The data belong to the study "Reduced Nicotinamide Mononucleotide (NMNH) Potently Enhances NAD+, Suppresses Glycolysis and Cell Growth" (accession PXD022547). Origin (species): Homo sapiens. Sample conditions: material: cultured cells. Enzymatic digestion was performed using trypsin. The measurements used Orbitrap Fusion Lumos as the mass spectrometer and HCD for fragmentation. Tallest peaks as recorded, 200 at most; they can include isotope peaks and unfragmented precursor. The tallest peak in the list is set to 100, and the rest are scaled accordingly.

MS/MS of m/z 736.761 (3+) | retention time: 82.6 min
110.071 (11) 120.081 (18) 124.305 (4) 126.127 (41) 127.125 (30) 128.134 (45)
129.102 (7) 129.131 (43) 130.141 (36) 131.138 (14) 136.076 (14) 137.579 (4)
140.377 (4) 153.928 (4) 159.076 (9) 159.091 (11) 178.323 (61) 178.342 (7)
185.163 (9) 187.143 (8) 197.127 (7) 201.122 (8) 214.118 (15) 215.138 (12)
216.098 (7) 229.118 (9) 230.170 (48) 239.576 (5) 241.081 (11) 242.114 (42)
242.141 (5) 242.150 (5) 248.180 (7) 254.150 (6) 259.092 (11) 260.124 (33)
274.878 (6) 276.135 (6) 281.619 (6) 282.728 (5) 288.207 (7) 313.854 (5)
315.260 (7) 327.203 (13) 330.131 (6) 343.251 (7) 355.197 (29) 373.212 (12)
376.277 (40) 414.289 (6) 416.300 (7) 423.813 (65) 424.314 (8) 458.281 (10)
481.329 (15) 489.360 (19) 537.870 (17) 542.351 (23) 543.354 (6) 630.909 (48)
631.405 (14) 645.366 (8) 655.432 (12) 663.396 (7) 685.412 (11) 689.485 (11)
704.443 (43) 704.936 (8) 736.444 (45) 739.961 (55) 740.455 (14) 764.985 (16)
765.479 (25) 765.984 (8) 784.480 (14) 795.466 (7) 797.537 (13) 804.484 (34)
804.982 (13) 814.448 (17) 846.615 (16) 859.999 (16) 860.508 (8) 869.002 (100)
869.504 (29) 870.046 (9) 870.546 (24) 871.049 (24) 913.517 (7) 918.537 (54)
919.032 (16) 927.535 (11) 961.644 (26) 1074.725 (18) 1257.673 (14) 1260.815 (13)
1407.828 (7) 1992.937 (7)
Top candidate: TGTLVEEAFWIDK[+229.1629]IK[+229.1629]
Est. probability: 0.99
PTMs: a TMT 6/10/11-plex tag on K13 and a TMT 6/10/11-plex tag on K15 | Calculated monoisotopic mass: 2207.2608 Da | Backbone bonds with an ion: 13 of 14 | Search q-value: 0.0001 | Protein: Apoptotic chromatin condensation inducer in the nucleus (ACIN1, Q9UKV3) | Position in protein: 1035-1049 | Organism: Homo sapiens | Order not fixed by the main ion series: T1-G2
Identified fragments: 869.002 y10^2+; 423.813 y3^2+; 739.961 y8^2+; 918.537 y11^2+; 630.909 y6^2+; 230.170 whole tag; 128.134 tag reporter; 129.131 tag reporter; 704.443 y7^2+; 242.114 b3-H2O; 126.127 tag reporter; 376.277 y1; 130.141 tag reporter; 804.484 y9^2+; 260.124 b3; 127.125 tag reporter; 869.504 y10^2+ isotope; 355.197 b4-H2O; 961.644 y4; 489.360 y2; 120.081 F immonium; 1074.725 y5; 537.870 y5^2+; 846.615 y3; 919.032 y11^2+ isotope; 859.999 y10-H2O^2+; 481.329 y4^2+; 131.138 tag reporter; 631.405 y6^2+ isotope; 804.982 y9^2+ isotope; 1260.815 y6; 215.138 int TL; 373.212 b4; 259.092 int EE; 159.091 W immonium; 241.081 int EE-H2O; 159.076 b2; 229.118 int VE; 201.122 int VE-CO; 424.314 y3^2+ isotope; 187.143 int TL-CO; 860.508 y10-H2O^2+ isotope; 197.127 int TL-H2O; 795.466 y9-H2O^2+; 330.131 int EEA